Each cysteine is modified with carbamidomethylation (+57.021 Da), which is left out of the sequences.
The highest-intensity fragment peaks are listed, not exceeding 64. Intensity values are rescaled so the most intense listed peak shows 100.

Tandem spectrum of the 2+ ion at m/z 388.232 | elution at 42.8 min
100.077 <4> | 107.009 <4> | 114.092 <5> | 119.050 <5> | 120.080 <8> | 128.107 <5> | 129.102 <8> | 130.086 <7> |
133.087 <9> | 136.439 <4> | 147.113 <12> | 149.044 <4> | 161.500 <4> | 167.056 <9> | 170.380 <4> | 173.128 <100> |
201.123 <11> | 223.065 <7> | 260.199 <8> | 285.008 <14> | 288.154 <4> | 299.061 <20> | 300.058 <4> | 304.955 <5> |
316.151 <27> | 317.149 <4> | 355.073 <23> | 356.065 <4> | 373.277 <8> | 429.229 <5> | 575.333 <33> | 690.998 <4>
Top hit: SLSDLLK (near certain, 99%)
Intensity explained: 60%
Bond coverage: 5 of 6
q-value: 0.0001
From protein: DNA-directed RNA polymerase subunit beta' (rpoC, P9WGY7)
Species: Mycobacterium tuberculosis
Annotated peaks:
129.10: y1-H2O
130.09: y1-NH3
147.11: y1
173.13: a2
201.12: b2
260.20: y2
288.15: b3
316.15: LSD internal
373.28: y3
429.23: LSDL internal
575.33: y5

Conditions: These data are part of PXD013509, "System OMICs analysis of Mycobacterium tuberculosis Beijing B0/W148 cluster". The biological material was derived from Mycobacterium tuberculosis. Proteogenomic and multi-omics characterisation of Mycobacterium tuberculosis strain RUS_B0, a representative of the Beijing B0/W148 cluster, compared with reference strain H37Rv. Label-free proteomics of cultured cells was combined with genome and RNA-seq data to find expression differences, correct gene start sites and identify new genes; the H37Rv proteome came from a separate dataset. Sample details: material: cells; medium: Middlebrook 7H9 with OADC; extract: whole-cell lysate, in-gel trypsin digest. Digestion: trypsin. Spectra were acquired on Q Exactive.